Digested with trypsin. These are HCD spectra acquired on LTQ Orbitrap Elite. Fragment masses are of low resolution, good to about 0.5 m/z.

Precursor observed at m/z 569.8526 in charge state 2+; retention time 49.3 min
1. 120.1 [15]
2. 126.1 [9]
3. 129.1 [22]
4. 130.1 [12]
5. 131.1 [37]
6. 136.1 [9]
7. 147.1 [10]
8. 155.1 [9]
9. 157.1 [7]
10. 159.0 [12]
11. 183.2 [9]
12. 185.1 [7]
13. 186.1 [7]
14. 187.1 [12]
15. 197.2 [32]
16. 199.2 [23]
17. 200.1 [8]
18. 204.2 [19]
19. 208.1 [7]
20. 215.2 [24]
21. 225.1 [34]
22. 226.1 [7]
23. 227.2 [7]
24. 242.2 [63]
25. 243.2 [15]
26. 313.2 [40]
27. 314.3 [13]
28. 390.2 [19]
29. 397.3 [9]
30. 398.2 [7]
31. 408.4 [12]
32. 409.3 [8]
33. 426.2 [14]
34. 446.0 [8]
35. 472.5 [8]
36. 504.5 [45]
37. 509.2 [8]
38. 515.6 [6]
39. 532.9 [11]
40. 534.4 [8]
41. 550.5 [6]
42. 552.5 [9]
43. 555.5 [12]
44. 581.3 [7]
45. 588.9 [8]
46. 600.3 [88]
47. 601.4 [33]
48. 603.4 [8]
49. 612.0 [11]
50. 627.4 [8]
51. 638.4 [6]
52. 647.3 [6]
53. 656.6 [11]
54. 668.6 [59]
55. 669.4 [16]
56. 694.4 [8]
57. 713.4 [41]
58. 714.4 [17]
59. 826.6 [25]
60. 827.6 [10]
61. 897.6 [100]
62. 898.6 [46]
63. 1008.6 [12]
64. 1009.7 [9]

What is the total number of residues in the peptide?
It contains 10 residues.

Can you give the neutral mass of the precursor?
The value is 1137.691 Da, the product of (m/z − 1.00728) and 2.

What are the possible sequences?
IQAILPLWGK (99%)

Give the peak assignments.
129.1 y1-H2O | 147.1 y1 | 159.0 immonium W | 204.2 y2 | 225.1 b2-NH3 | 242.2 b2 | 313.2 b3 | 390.2 y3 | 408.4 b4-H2O | 426.2 b4 | 600.3 y5 | 601.4 y5 M+1 | 713.4 y6 | 714.4 y6 M+1 | 826.6 y7 | 827.6 y7 M+1 | 897.6 y8 | 898.6 y8 M+1 | 1008.6 y9-NH3 | 1009.7 y9-NH3 M+1